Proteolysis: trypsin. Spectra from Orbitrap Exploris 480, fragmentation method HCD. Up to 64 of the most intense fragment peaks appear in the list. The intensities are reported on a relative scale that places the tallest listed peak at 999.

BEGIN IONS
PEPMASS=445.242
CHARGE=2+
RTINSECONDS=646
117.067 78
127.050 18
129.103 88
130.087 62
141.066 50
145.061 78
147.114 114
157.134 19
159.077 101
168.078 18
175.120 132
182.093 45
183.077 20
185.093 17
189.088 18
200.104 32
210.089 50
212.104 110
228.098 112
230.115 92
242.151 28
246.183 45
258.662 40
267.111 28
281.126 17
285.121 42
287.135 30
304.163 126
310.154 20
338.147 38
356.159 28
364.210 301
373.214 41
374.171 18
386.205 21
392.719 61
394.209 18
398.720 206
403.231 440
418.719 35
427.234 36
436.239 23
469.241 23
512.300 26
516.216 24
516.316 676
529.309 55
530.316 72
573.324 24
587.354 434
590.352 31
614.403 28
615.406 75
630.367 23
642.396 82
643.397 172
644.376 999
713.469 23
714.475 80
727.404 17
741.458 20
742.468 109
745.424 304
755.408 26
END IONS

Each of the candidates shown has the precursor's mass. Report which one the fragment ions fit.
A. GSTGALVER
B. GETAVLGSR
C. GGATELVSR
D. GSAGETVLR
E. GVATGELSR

A, namely GSTGALVER. Matched b and y ions stand at 11 for A, 1 for B, 2 for C, 4 for D and 2 for E.

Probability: 0.99
Marked peaks: 175.120 y1 | 304.163 y2 | 403.231 y3 | 516.316 y4 | 258.662 y4²⁺ | 587.354 y5 | 644.376 y6 | 745.424 y7 | 373.214 y7²⁺ | 145.061 b2 | 374.171 b5 | 287.135 y2-NH3 | 386.205 y3-NH3 | 364.210 y7-H2O²⁺ | 127.050 b2-H2O | 228.098 b3-H2O | 285.121 b4-H2O | 356.159 b5-H2O | 469.241 b6-H2O | 117.067 a2 | 436.239 parent-H2O²⁺ | 141.066 internal TG-H2O | 159.077 internal TG | 189.088 internal ST | 212.104 internal TGA-H2O | 230.115 internal TGA | 242.151 internal GAL